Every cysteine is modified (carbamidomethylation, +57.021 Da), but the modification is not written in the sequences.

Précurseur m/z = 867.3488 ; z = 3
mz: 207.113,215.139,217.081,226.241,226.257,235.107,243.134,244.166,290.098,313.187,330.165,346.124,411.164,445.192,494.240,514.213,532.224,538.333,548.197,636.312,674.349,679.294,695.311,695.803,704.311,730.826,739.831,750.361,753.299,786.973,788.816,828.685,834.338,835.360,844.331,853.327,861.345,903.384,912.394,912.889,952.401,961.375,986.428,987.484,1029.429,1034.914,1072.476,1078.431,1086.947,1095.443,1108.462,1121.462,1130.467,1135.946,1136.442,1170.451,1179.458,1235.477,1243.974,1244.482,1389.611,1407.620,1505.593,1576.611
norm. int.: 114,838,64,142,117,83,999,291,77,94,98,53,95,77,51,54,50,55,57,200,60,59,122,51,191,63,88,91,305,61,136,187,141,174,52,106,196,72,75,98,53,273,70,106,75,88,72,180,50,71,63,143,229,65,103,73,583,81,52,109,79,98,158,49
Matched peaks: 244.17 (y2 +PK), 411.16 (y3 +S(+79.97)), 636.31 (y5 +PK), 750.36 (y6 +N), 952.40 (y8 +SD), 1505.59 (y13), 753.30 (y13++), 1576.61 (y14 +A), 788.82 (y14++), 853.33 (y15++ +E), 961.38 (y17++ +SE), 1034.91 (y18++ +F), 1078.43 (y19++ +S), 1135.95 (y20++ +D), 1179.46 (y21++ +S), 1243.97 (y22++ +E), 243.13 (b2 +IE), 330.17 (b3 +S), 445.19 (b4 +D), 532.22 (b5 +S), 679.29 (b6 +F), 1095.44 (b10), 313.19 (y3-H3PO4), 538.33 (y5-H3PO4), 1108.46 (y10-H3PO4), 1407.62 (y13-H3PO4), 704.31 (y13-H3PO4++), 739.83 (y14-H3PO4++), 844.33 (y15-H2O++), 912.39 (y17-H3PO4++), 1029.43 (y19-H3PO4++), 1130.47 (y21-H3PO4++), 1170.45 (y21-H2O++), 1235.48 (y22-NH3++), 514.21 (b5-H2O), 215.14 (a2), 861.35 (prec-H2O+++), 207.11 (int SF-CO), 217.08 (int ES), 235.11 (int SF), 290.10 (int SDS), 346.12 (int SEE), 912.89 (y17-H3PO4++ 13C), 1136.44 (y20++ 13C), 1244.48 (y22++ 13C)
Sequences that fit:
* IESDSFSEEAPTTS(+79.97)SSDNPKS(+79.97)PK - weak
* IESDSFSEEAPTTSS(+79.97)SDNPKS(+79.97)PK - very weak
* IESDSFSEEAPTTSSS(+79.97)DNPKS(+79.97)PK - very weak
* IESDSFSEEAPTT(+79.97)SSSDNPKS(+79.97)PK - very weak
The doubt is over which residue is modified.
Organism: Arabidopsis thaliana

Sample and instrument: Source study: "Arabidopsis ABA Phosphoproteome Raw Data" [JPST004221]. Organism(s): Arabidopsis thaliana. Conditions of this sample: strain: Col-0; genotype: wild type; material: shoot; treatment: abscisic acid (ABA); dose: 50 µM; time: 90 min; extract: phosphopeptide enrichment (HAMMOC). Proteins were subjected to digestion with trypsin. The peptide ions were fragmented by HCD; the mass spectrometer was Q Exactive.